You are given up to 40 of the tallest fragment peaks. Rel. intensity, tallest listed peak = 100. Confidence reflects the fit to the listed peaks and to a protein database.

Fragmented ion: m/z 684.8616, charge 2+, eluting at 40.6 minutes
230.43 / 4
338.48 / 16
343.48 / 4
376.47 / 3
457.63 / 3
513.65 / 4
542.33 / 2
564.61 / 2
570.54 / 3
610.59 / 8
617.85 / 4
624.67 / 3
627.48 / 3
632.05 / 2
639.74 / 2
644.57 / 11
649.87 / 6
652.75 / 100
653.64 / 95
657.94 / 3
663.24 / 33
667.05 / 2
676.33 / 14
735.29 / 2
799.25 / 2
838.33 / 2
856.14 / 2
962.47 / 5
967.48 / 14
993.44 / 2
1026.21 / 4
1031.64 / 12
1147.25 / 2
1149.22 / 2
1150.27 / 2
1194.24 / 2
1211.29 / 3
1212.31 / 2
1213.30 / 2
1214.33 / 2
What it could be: {"(tmt)-LNLGM(ox)QEYR": "secure"}
Modifications: a TMT 6/10/11-plex tag on the N-terminus and oxidation on M5
Share of listed intensity explained: 16%
Bonds covered: 5 of 8
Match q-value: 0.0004
Protein's organism: Homo sapiens
Precursor neutral mass: 1367.709 Da
Peak assignments:
  338.48 y2
  343.48 b1
  457.63 b2
  570.54 b3
  610.59 b4-NH3
  627.48 b4
  676.33 prec-H2O^2
  1031.64 b7

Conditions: The sample was obtained from Homo sapiens. The sample: run type: fraction series; material: hiPSC-derived pancreatic endocrine cells and adult pancreatic islets (mixed in TMT pool); extract: basic pH reversed-phase peptide fraction. Enzymatic digestion was performed using trypsin. Spectra from Orbitrap Fusion, fragmentation method CID. Fragment tolerance: 0.5 m/z.